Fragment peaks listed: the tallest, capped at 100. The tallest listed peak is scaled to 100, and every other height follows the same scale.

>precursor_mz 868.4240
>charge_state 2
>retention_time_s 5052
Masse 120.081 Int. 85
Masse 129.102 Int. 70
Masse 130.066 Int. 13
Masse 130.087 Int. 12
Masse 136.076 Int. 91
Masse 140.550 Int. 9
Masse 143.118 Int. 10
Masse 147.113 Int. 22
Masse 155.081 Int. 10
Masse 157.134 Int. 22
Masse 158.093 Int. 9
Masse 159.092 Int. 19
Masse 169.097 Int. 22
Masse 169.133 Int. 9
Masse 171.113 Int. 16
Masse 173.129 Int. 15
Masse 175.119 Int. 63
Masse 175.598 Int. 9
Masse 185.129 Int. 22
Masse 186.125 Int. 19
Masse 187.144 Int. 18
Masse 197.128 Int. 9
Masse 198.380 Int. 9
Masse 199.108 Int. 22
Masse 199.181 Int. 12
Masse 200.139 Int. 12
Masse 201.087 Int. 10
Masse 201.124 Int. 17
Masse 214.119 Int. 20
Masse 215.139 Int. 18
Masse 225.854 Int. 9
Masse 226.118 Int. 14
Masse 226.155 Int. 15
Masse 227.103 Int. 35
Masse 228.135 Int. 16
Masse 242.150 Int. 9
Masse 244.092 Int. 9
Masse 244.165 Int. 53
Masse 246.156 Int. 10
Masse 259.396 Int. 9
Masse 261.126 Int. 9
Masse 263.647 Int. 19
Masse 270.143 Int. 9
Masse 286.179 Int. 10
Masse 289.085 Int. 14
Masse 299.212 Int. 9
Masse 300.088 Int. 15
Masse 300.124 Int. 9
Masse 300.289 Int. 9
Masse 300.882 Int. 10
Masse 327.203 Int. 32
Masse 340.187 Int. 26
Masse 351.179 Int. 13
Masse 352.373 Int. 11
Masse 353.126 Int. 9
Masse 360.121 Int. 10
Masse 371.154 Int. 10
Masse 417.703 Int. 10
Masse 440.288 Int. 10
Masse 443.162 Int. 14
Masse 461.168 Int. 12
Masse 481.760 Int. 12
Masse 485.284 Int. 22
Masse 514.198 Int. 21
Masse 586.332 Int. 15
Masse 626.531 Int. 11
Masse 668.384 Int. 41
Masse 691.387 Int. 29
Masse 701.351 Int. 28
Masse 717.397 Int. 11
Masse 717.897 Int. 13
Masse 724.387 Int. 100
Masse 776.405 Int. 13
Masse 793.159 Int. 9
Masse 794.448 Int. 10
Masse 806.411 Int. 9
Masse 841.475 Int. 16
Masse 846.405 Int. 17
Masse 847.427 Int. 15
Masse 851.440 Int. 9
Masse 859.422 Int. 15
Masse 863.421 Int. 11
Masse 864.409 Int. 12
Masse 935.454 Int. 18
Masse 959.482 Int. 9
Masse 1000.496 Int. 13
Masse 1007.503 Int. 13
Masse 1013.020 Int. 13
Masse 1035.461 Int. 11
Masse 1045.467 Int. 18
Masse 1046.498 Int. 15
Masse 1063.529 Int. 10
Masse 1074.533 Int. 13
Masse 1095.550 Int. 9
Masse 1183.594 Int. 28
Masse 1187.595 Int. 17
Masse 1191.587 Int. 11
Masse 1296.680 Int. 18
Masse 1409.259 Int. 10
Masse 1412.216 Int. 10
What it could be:
* [+42.0106]-MDATALERDAVQFAR (prob. 99%)
Modifications: acetylation on the N-terminus
Theoretical neutral mass: 1734.8359 Da
Precursor mass error: -1.4 ppm
Matched intensity: 25%
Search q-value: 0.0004
Protein match: Calpain-7 (CAPN7, Q9Y6W3)
Location: 1-15
Protein's organism: Homo sapiens
Precursor neutral mass: 1734.833 Da
Order not shown by the fragments: M1-D2, A5-E7, A10-F13
What each peak is:
120.081  immonium F
158.093  y1-NH3+
175.119  y1+
246.156  y2+
289.085  b2+
360.121  b3+
443.162  b4-H2O+
461.168  b4+
481.760  y8++
514.198  b5-H2O+
691.387  y6+
724.387  y13++
806.411  y7+
859.422  p-H2O++
1045.467  b9+
1074.533  y9-NH3+
1187.595  y10-NH3+

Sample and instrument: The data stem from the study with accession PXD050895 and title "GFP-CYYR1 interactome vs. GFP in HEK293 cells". The sample was obtained from Homo sapiens. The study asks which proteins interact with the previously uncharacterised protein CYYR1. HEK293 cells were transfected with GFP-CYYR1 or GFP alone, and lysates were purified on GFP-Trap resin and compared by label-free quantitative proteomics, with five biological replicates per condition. The enzyme used for digestion was trypsin. Instrument used: Q Exactive HF-X. Fragmentation used: HCD.